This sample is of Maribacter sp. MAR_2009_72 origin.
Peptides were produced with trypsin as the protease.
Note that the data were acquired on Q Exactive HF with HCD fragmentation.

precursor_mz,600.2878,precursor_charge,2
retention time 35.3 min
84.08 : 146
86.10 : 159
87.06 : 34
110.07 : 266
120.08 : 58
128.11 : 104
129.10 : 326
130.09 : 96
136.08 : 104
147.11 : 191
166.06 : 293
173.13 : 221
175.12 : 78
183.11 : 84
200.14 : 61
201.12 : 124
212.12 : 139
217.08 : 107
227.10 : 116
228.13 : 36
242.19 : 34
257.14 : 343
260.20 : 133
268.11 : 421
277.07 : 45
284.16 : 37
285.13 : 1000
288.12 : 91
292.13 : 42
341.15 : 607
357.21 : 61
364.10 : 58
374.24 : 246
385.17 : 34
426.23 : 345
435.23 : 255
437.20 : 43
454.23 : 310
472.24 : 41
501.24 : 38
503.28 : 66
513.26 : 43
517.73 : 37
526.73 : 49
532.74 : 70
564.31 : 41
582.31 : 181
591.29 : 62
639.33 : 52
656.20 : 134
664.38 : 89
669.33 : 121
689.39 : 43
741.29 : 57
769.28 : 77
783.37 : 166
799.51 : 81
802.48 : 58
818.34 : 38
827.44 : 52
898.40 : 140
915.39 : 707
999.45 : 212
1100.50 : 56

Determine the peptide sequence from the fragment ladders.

For the precursor at m/z 600.2878 in charge state 2+, the neutral mass is 1198.561 Da.

We read the y series from the C-terminus, starting from water plus a proton (19.018):
y1 175.12: +156.10 = R
y3 435.23: +260.11 = a gap (could be L/I + M(+15.99), or P + Y, in either order)
y5 669.33: +234.10 = a gap (could be A + Y, or F + S, or H + P, in either order)
y6 783.37: +114.04 = N
y7 898.40: +115.03 = D
y8 999.45: +101.05 = T
y9 1100.50: +101.05 = T
From the last y ion to the whole peptide (MH+): 99.07 = V

The steps fix VTTDN<234.10><260.11>R, where a mass stands for residues that they leave open.

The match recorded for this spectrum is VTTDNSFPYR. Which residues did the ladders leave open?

The gap of 234.10 is SF, calculated 234.100.
The gap of 260.11 is PY, calculated 260.116.
The peptide's calculated mass is 1198.562 Da.

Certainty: 99%
Matched peaks: Imm-N 87.06, Imm-F 120.08, Imm-Y 136.08, a(2)+ 173.13, y(1)+ 175.12, b(2)-H2O+ 183.11, b(2)+ 201.12, b(3)-H2O+ 284.16, y(3)+ 435.23, y(5)+ 669.33, y(6)+ 783.37, y(7)+ 898.40, y(8)+ 999.45, y(9)+ 1100.50